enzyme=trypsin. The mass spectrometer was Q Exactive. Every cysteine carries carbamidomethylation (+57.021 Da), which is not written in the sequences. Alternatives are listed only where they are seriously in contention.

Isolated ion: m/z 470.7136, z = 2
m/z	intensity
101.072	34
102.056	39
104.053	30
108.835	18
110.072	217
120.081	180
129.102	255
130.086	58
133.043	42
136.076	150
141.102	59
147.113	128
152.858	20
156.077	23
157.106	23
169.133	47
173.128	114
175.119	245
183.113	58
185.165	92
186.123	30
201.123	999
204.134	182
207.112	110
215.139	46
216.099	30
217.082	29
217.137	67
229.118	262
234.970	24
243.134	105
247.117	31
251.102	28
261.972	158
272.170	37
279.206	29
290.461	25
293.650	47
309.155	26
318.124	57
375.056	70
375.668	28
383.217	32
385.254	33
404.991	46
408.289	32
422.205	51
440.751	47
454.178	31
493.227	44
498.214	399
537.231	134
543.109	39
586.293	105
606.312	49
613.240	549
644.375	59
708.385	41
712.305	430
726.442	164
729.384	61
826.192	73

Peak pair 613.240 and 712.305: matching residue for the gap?
The match is valine (V): gap 99.065, residue mass 99.068.

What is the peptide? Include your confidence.
DLVDYCR, 0.90

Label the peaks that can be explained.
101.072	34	?
102.056	39	?
104.053	30	?
108.835	18	?
110.072	217	?
120.081	180	?
129.102	255	?
130.086	58	?
133.043	42	C(cam) immonium
136.076	150	Y immonium
141.102	59	?
147.113	128	?
152.858	20	?
156.077	23	?
157.106	23	?
169.133	47	?
173.128	114	?
175.119	245	y1
183.113	58	?
185.165	92	?
186.123	30	?
201.123	999	a2
204.134	182	?
207.112	110	?
215.139	46	?
216.099	30	?
217.082	29	?
217.137	67	?
229.118	262	b2
234.970	24	?
243.134	105	?
247.117	31	?
251.102	28	?
261.972	158	?
272.170	37	?
279.206	29	?
290.461	25	?
293.650	47	?
309.155	26	?
318.124	57	y2-NH3
375.056	70	?
375.668	28	?
383.217	32	?
385.254	33	?
404.991	46	?
408.289	32	?
422.205	51	?
440.751	47	?
454.178	31	?
493.227	44	?
498.214	399	y3
537.231	134	?
543.109	39	?
586.293	105	?
606.312	49	?
613.240	549	y4
644.375	59	?
708.385	41	?
712.305	430	y5
726.442	164	?
729.384	61	?
826.192	73	?